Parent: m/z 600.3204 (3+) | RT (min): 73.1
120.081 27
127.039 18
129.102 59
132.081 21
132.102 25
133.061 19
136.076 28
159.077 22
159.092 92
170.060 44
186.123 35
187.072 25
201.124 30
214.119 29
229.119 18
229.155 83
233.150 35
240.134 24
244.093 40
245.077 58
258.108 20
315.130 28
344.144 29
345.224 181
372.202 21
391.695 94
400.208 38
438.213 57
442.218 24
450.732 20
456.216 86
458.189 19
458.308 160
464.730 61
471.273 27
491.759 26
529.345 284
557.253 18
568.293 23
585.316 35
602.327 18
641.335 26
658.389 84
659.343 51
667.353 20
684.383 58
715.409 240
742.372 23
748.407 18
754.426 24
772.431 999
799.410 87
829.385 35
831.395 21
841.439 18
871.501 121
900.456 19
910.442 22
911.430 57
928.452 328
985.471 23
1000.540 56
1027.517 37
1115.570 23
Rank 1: WGKVNVDEVGGEALGRL - confident
Modified residues: none
Chemical formula: C79H127N23O25
Calculated monoisotopic mass: 1797.9373 Da
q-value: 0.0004
Protein's organism: Homo sapiens
Residues the ladder does not order: W1-K3, G15-R16
Annotated peaks: 132.102 -> y1; 159.077 -> internal GE-CO; 159.092 -> Imm-W; 186.123 -> internal GK; 187.072 -> internal GE; 201.124 -> internal EV-CO; 214.119 -> internal VN; 229.119 -> internal EV; 244.093 -> internal GGE; 245.077 -> internal DE; 258.108 -> internal GEA; 315.130 -> internal GGEA; 344.144 -> internal VDE; 345.224 -> y3; 372.202 -> b3; 391.695 -> b7-NH3++; 400.208 -> b7++; 456.216 -> b8-NH3++; 458.189 -> internal NVDE; 458.308 -> y4; 464.730 -> b8++; 471.273 -> b4; 529.345 -> y5; 568.293 -> b5-NH3; 585.316 -> b5; 658.389 -> y6; 667.353 -> b6-NH3; 684.383 -> b6; 715.409 -> y7; 754.426 -> y8-H2O; 772.431 -> y8; 799.410 -> b7; 871.501 -> y9; 900.456 -> a8; 910.442 -> b8-H2O; 911.430 -> b8-NH3; 928.452 -> b8; 1000.540 -> y10; 1027.517 -> b9; 1115.570 -> y11

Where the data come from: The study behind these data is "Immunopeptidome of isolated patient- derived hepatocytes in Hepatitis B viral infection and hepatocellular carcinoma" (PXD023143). The biological material was derived from Homo sapiens. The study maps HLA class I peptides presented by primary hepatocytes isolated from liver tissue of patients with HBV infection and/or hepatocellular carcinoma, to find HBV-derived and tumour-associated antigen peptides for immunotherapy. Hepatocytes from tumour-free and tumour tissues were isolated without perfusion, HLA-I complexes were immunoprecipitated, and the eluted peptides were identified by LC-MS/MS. Conditions of this sample: extract: HLA-I bound peptides (immunoprecipitation). The peptides were analyzed without enzymatic digestion. Fragmentation: HCD; instrument: Orbitrap Fusion Lumos.